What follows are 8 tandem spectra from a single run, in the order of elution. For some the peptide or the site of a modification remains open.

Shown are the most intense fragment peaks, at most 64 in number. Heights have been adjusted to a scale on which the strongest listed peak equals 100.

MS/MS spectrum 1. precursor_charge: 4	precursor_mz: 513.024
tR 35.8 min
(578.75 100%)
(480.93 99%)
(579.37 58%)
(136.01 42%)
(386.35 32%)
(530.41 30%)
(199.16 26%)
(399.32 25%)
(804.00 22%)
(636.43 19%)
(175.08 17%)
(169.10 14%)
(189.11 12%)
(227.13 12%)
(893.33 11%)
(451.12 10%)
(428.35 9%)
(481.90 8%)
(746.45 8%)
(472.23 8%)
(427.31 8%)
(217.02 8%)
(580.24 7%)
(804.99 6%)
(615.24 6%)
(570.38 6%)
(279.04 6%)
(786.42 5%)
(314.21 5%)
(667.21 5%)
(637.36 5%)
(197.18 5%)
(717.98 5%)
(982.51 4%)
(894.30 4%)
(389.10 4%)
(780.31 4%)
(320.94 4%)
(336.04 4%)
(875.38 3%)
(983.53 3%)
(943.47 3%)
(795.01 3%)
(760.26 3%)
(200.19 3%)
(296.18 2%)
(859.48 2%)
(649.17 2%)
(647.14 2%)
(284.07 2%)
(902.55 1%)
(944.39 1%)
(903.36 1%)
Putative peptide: LLSEN[+0.9840]GYDPVYGARPLKR (0.90)
Modifications: deamidation on N5 | Observed mass: 2048.067 Da | Order taken from the database: Y11-K17
Assignments: {"imm. Y": 136.01, "y1": 175.08, "a2": 199.16, "b2": 227.13, "b3-H2O": 296.18, "b3": 314.21, "y10³⁺": 386.35, "y7²⁺ or y3-NH3": 399.32, "y8²⁺": 480.93, "y9²⁺": 530.41, "y10²⁺": 578.75, "b6": 615.24, "y11²⁺": 636.43, "y12²⁺": 717.98, "y13²⁺": 746.45, "y14²⁺": 804.00, "b8-H2O": 875.38, "b8": 893.33, "b8 M+1": 894.30, "y8-NH3": 943.47, "y8-NH3 M+1": 944.39}

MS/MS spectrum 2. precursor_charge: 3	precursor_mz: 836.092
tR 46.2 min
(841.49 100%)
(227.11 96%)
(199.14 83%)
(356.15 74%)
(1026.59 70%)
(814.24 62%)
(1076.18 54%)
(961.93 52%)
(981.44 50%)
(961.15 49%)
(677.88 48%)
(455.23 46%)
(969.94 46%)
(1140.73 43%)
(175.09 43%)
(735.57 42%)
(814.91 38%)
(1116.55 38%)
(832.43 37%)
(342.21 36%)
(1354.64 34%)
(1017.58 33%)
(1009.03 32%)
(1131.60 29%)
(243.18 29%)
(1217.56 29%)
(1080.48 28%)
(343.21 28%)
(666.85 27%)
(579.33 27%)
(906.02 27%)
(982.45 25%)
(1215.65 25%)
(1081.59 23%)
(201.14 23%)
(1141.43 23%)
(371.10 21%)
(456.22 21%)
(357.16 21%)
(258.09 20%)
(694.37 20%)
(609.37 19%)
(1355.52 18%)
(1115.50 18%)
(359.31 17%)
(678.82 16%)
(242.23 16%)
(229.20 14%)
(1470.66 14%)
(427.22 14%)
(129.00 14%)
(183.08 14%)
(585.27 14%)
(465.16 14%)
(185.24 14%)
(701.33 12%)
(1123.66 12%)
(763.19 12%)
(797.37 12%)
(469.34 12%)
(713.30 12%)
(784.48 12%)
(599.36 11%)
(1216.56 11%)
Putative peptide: ILEVLQEPDN[+0.9840]HHVSAEDLYKR (0.90)
Modifications: deamidation on N10 | Observed mass: 2505.254 Da | Order taken from the database: P8-N10, S14-E16, L18-K20
Assignments: {"y1": 175.09, "a2": 199.14, "b2": 227.11, "b3": 356.15, "b3 M+1": 357.16, "a4": 427.22, "b4": 455.23, "y4": 579.33, "y10²⁺": 609.37, "y11²⁺": 677.88, "y5": 694.37, "y12²⁺ or b19³⁺": 735.57, "b13²⁺": 763.19, "y14²⁺": 841.49, "y15²⁺": 906.02, "y16²⁺": 969.94, "y8": 981.44, "y8 M+1": 982.45, "y17²⁺": 1026.59, "y18²⁺": 1076.18, "y9": 1080.48, "y9 M+1": 1081.59, "y19-H2O²⁺": 1131.60, "y19²⁺": 1140.73, "y10": 1217.56, "y11": 1354.64, "y11 M+1": 1355.52}

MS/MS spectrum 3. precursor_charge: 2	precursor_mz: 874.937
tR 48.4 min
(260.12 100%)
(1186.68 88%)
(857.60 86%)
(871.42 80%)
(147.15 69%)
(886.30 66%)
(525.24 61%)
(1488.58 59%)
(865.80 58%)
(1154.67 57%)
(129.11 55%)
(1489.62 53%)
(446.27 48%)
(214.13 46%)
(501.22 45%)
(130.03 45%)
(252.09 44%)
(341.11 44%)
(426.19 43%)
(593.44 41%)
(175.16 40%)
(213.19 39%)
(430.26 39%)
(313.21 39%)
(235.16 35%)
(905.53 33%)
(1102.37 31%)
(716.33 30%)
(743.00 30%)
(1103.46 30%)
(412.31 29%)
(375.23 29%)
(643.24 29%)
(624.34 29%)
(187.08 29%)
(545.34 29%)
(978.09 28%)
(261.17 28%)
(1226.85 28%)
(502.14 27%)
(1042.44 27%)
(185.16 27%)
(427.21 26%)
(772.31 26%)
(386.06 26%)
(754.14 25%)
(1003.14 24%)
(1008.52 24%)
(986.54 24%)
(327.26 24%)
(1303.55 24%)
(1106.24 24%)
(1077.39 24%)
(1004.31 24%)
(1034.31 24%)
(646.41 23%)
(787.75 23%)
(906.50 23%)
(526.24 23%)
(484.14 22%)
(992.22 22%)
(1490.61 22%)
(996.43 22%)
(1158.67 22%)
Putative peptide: RNDDNTWTVTVADLK at M+1 (0.99)
Modifications: none | Observed mass: 1747.859 Da (M+1 peak) | Order taken from the database: R1-D3, N5-T6, W7-V9
Assignments: {"a1 or y1-H2O": 129.11, "y1": 147.15, "y2": 260.12, "y3": 375.23, "b3": 386.06, "y4": 446.27, "b4-NH3": 484.14, "b4": 501.22, "y5": 545.34, "y11²⁺": 624.34, "y6": 646.41, "b6": 716.33, "p-H2O²⁺": 865.80, "b9": 1102.37, "b13": 1488.58, "b13 M+1": 1489.62}

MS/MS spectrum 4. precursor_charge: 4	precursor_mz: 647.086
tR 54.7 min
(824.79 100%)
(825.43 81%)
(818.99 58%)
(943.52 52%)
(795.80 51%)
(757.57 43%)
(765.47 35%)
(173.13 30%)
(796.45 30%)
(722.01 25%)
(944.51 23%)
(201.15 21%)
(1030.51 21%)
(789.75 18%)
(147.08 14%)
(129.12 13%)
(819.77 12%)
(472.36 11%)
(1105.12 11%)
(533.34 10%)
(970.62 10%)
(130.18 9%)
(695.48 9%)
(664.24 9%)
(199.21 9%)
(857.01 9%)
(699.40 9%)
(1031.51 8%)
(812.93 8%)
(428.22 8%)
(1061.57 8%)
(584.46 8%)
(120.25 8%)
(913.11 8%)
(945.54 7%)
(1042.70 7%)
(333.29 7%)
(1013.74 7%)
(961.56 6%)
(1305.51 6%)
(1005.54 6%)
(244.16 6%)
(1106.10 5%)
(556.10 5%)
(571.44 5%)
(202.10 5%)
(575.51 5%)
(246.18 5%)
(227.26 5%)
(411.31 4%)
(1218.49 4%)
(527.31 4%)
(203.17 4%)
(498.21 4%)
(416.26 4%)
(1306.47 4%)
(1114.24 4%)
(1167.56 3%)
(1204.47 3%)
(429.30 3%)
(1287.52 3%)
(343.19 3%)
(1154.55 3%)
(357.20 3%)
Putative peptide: ISN[+0.9840]GEGVERVFQTHSPVVDSISVK (0.55); ISNGEGVERVFQ[+0.9840]THSPVVDSISVK (0.20); something else (0.25)
Observed mass: 2584.315 Da
Assignments, assuming the first: {"y1-H2O": 129.12, "y1": 147.08, "a2": 173.13, "b2": 201.15, "y2": 246.18, "y3": 333.29, "y4-H2O": 428.22, "b9²⁺ or y9²⁺": 472.36, "y5": 533.34, "y11²⁺": 584.46, "y19³⁺": 695.48, "y21³⁺": 757.57, "y22³⁺": 795.80, "b15-H2O²⁺ or y15-H2O²⁺": 812.93, "y23³⁺": 824.79, "y9": 943.52, "y9 M+1": 944.51, "y10": 1030.51, "y10 M+1": 1031.51, "b20-H2O²⁺": 1061.57, "y11": 1167.56}

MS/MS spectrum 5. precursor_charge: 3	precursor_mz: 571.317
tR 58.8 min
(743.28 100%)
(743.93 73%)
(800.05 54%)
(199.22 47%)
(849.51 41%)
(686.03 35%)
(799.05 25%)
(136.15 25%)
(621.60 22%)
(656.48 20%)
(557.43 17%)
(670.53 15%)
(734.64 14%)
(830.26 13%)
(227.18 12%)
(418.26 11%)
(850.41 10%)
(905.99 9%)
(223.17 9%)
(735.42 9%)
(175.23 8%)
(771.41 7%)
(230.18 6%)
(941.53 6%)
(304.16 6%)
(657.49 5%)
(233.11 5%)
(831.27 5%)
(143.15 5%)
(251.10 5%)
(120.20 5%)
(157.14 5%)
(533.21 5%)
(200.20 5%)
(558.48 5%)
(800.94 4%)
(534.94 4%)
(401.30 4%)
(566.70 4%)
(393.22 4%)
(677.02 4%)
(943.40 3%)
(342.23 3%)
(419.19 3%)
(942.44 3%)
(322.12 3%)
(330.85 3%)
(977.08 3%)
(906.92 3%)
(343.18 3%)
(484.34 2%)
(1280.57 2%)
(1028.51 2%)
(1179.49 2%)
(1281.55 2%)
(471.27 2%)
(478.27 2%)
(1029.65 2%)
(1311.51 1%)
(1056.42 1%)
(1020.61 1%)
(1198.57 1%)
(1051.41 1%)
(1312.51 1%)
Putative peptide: LLDEGRAGEN[+0.9840]VGVLLR (0.95)
Modifications: deamidation on N10 | Observed mass: 1710.929 Da | Order taken from the database: G5-E9, G12-V13
Assignments: {"y1-H2O": 157.14, "y1": 175.23, "a2": 199.22, "b2": 227.18, "b3": 342.23, "y3": 401.30, "b4": 471.27, "y5": 557.43, "y5 M+1": 558.48, "y12²⁺": 621.60, "y6": 656.48, "y6 M+1": 657.49, "y13-H2O²⁺": 677.02, "y13²⁺": 686.03, "y14-H2O²⁺": 734.64, "y14²⁺": 743.28, "y7": 771.41, "y15²⁺": 800.05, "b9": 941.53, "b9 M+1": 942.44}

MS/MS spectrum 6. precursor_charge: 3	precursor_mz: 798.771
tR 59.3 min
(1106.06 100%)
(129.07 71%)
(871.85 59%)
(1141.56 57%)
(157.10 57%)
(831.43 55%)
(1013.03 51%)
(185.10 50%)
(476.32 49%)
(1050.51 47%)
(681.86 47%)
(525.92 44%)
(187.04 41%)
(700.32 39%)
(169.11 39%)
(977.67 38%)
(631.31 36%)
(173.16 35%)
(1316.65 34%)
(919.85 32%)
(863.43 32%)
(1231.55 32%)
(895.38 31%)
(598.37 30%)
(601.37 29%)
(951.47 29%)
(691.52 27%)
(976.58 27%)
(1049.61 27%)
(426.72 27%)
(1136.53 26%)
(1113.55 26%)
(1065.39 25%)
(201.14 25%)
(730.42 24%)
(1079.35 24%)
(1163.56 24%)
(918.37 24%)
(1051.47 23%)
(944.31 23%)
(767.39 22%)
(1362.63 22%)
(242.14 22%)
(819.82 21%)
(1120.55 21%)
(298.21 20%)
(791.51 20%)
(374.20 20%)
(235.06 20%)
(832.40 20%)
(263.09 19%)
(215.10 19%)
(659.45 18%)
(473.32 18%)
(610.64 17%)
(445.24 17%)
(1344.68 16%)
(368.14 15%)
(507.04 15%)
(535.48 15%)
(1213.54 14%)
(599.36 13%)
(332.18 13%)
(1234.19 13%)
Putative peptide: PAQAVNRDVVIGETITVGELANK (0.99)
Modifications: none | Observed mass: 2393.291 Da | Order taken from the database: P1-A2, V5-D8, E13-I15, G18-E19, A21-K23
Assignments: {"y1-H2O": 129.07, "b2": 169.11, "y3": 332.18, "b4": 368.14, "b8²⁺": 426.72, "y4": 445.24, "b9²⁺": 476.32, "b10²⁺": 525.92, "b12²⁺": 610.64, "y6": 631.31, "y20³⁺": 700.32, "y7": 730.42, "y8": 831.43, "y8 M+1": 832.40, "b9": 951.47, "y20²⁺": 1049.61, "b10": 1050.51, "b10 M+1": 1051.47, "y21²⁺": 1113.55, "b11": 1163.56, "y12": 1231.55, "y13": 1344.68}

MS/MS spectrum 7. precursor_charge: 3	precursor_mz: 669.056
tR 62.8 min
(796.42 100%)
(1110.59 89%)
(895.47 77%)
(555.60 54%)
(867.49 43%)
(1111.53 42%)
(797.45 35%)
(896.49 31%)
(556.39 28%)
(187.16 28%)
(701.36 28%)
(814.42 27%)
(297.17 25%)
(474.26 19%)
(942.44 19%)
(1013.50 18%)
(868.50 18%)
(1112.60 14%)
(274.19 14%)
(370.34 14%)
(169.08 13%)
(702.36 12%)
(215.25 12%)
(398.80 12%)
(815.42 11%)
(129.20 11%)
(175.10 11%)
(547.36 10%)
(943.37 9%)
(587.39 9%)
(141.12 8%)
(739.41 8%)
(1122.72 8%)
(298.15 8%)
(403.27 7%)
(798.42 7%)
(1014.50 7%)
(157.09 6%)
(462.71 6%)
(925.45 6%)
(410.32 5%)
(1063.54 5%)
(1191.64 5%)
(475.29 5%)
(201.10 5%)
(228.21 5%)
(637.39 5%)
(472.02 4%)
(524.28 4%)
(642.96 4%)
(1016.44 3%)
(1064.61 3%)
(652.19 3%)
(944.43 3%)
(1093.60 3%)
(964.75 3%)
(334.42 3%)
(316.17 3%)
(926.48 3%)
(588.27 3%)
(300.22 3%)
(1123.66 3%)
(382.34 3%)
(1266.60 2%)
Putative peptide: no confident match
Observed mass: 2004.146 Da

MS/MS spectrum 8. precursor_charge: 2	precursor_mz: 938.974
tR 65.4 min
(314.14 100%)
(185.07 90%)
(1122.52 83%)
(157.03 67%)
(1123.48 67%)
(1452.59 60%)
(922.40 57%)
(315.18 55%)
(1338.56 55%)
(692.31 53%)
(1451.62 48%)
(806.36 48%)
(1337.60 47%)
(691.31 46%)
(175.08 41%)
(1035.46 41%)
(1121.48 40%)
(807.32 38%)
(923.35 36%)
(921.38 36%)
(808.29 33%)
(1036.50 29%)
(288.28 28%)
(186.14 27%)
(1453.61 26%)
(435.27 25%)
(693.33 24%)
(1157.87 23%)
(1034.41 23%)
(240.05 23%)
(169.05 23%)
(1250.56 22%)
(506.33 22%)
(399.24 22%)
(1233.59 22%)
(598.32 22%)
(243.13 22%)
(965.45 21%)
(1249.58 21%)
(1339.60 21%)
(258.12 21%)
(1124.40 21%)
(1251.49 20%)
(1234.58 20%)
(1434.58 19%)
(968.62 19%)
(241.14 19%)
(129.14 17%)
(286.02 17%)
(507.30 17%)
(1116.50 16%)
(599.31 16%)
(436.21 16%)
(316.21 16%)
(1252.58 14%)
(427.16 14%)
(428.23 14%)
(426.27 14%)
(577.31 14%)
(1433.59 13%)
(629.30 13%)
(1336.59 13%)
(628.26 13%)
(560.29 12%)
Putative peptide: ALEINSQSLDN[+0.9840]NAAFIR (0.65); ALEINSQSLDNN[+0.9840]AAFIR (0.30)
Observed mass: 1875.933 Da
Assignments, assuming the first: {"a2 or y1-H2O": 157.03, "y1": 175.08, "b2": 185.07, "a3": 286.02, "y2": 288.28, "b3": 314.14, "a4": 399.24, "b4": 427.16, "y3": 435.27, "y4": 506.33, "y5-NH3": 560.29, "y5": 577.31, "b6": 628.26, "y6": 691.31, "y7": 806.36, "y8": 921.38, "y9": 1034.41, "y10": 1121.48, "y11": 1249.58, "y12": 1336.59, "y13-NH3": 1433.59}

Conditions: The peptides result from digestion with trypsin. Data were collected with HCD fragmentation on Orbitrap Fusion. Fragment m/z values are accurate only to about 0.5.